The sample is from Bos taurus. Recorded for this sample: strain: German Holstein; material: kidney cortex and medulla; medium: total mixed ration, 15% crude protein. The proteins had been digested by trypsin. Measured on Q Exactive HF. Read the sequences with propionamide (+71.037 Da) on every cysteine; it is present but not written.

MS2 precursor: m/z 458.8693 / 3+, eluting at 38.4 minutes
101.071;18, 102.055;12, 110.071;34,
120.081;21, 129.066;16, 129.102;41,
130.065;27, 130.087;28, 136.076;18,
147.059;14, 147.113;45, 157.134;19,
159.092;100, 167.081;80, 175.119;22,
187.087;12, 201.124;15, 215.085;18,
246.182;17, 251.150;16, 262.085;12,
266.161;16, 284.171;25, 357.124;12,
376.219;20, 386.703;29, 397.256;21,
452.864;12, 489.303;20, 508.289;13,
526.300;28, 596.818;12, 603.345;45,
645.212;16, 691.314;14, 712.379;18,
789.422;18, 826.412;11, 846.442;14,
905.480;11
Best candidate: QMDCNWELHK
Estimated confidence: near certain, 99%
Modifications: only the fixed ones | Calculated monoisotopic mass: 1373.5856 Da | Species: Bos taurus | Order not shown by the fragments: Q1-C4
Labelled peaks: 101.071 a(1) | 102.055 Imm-E | 110.071 Imm-H | 129.102 y(1)-H2O | 130.087 y(1)-NH3 | 147.113 y(1) | 159.092 Imm-W | 251.150 int(LH) | 266.161 y(2)-H2O | 284.171 y(2) | 357.124 b(3)-H2O | 397.256 y(3) | 452.864 parent-H2O³⁺ | 508.289 y(4)-H2O | 526.300 y(4) | 645.212 b(5)-H2O | 712.379 y(5) | 826.412 y(6)